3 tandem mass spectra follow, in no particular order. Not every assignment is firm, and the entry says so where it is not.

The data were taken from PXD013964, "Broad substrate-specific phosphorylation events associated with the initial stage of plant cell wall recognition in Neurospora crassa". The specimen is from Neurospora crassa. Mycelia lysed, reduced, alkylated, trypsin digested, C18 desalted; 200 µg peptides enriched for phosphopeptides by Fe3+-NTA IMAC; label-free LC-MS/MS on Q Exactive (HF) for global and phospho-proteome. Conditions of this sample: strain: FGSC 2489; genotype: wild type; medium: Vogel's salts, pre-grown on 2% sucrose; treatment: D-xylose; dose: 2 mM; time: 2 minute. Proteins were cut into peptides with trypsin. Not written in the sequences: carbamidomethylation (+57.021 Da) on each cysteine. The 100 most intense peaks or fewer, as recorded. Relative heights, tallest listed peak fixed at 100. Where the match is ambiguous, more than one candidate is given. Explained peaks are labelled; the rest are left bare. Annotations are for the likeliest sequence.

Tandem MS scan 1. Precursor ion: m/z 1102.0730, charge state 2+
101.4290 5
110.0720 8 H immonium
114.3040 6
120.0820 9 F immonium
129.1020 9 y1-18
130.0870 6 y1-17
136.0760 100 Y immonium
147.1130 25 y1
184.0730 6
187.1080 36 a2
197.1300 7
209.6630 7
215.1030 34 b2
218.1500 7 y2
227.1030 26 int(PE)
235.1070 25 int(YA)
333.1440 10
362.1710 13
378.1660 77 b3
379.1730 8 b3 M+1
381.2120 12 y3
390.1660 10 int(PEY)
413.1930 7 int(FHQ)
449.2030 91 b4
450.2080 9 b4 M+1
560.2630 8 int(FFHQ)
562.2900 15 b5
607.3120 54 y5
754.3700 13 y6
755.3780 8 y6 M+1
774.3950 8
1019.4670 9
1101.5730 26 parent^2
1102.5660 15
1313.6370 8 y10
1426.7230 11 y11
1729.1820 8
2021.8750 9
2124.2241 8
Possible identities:
* DVYALLTLFFHQFPEYAK selected as M+1 (near certain)
Matched intensity: 85%; From protein: Carboxypeptidase Y homolog A (cpyA, Q7RXW8); Stretches of unproven order: D1-V2, L6-T7, F9-Q12, P14-E15

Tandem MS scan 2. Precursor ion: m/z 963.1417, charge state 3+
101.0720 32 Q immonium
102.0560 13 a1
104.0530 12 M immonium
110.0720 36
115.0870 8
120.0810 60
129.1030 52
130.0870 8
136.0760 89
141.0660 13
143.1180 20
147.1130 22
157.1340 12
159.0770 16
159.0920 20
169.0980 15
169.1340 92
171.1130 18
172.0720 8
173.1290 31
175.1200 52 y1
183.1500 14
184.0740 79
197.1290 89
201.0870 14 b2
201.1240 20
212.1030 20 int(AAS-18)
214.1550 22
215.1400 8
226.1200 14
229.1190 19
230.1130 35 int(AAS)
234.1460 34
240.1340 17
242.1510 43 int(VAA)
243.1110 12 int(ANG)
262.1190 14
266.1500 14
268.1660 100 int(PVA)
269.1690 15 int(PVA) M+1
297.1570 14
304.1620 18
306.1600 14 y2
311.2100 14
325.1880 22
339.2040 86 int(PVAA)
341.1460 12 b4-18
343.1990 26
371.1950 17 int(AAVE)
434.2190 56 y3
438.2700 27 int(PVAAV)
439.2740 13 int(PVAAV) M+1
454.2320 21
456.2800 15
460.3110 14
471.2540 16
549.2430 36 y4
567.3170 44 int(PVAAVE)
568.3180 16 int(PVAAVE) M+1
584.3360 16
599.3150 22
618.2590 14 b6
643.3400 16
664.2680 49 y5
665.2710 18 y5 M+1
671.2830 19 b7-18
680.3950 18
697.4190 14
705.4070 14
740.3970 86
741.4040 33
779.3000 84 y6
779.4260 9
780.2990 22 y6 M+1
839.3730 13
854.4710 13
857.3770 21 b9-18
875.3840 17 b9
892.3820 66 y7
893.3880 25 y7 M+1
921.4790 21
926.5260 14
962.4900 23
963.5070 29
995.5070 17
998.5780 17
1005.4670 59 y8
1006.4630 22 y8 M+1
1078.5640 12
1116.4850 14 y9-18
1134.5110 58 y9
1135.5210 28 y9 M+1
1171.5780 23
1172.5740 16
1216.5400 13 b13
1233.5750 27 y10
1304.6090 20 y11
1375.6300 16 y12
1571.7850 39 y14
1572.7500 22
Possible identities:
* EAASCVASVVANGVPVAAVEILDDDQMR selected as M+1 (likely)
* EAASCVASVVAN(deam)GVPVAAVEILDDDQMR (long shot)
The 1 Da shift has two readings: isotope or deamidation.
From protein: D-lactate dehydrogenase (cytochrome) (NCU00904, Q7SCV2)

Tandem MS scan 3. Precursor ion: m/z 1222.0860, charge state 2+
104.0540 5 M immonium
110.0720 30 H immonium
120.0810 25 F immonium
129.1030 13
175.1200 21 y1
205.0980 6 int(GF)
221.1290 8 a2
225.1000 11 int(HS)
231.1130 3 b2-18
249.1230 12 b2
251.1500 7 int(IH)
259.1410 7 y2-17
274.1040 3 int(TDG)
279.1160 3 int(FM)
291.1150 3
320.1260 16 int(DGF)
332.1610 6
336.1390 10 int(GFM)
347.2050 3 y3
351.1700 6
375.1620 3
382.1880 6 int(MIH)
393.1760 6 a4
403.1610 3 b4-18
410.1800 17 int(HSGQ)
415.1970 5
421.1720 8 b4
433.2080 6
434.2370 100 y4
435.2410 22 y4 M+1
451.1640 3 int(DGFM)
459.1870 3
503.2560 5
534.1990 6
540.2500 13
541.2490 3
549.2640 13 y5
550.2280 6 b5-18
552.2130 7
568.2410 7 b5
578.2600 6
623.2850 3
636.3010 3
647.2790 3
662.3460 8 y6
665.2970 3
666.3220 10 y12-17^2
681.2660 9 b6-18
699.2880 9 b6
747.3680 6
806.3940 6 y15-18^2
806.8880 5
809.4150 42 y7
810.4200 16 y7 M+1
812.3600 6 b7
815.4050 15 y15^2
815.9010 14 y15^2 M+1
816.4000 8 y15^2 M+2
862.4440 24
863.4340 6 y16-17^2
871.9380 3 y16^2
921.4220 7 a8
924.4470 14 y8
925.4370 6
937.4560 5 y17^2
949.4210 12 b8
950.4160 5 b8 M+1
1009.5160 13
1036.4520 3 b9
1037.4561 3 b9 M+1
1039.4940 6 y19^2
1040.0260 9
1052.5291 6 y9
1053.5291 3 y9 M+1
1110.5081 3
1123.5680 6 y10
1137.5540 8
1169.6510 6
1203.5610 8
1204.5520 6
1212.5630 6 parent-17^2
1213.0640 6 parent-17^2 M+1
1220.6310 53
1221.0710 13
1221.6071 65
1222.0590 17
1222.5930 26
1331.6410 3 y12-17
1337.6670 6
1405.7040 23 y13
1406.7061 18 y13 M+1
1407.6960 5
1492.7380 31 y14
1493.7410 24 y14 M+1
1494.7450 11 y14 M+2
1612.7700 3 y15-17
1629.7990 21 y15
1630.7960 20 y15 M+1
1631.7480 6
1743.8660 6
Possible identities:
* FTDGFMIHSGQPAKDFIDSATR selected as M+2 (near certain)
Matched intensity: 66%; From protein: 40S ribosomal protein S3 (crp-10, Q7RV52); Stretches of unproven order: F1-T2, G10-P12, A20-T21